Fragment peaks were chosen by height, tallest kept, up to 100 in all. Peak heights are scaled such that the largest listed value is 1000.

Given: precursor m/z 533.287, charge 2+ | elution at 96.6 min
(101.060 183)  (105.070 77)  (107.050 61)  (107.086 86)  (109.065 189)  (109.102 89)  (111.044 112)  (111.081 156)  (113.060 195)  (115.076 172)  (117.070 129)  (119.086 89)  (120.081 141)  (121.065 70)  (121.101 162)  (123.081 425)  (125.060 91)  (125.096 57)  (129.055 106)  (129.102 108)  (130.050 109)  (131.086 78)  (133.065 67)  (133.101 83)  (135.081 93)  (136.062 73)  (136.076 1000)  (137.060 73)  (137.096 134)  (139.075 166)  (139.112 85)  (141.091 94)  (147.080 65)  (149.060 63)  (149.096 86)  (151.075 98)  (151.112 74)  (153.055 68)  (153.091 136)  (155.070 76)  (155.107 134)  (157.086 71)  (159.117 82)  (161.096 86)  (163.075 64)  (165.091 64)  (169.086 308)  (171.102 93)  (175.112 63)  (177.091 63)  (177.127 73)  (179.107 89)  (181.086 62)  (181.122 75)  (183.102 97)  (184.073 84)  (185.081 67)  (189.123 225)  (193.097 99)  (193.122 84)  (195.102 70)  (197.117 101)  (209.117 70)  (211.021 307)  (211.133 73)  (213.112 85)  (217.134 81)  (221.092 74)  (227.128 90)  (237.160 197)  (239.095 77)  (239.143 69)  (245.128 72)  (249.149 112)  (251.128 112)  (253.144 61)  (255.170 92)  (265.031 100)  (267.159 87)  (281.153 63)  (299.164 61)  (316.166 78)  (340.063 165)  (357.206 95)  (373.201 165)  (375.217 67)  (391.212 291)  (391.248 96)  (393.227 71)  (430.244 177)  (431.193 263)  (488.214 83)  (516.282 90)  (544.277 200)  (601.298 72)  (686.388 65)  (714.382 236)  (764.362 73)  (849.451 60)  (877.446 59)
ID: PFADLIGYVA (confidence 99%)
PTMs: none | Molecular formula: C52H76N10O14 | Theoretical neutral mass: 1064.5542 Da | Bond coverage: 6 of 9 | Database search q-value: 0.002 | Taxon: Mus musculus | Precursor neutral mass: 1064.559 Da
Ions assigned: 189.12 [y2]; 245.13 [b2]; 316.17 [b3]; 431.19 [b4]; 544.28 [b5]; 714.38 [b7]; 877.45 [b8]; 217.13 [a2]; 516.28 [a5]; 686.39 [a7]; 849.45 [a8]; 120.08 [immonium F]; 136.08 [immonium Y]

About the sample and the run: This sample is of Mus musculus origin. The sample: material: brain; strain: C57BL/KS; genotype: Lepr db/+; health: lean control; time: age 15 weeks. The workflow contained no protease digestion step. Fragmented by HCD.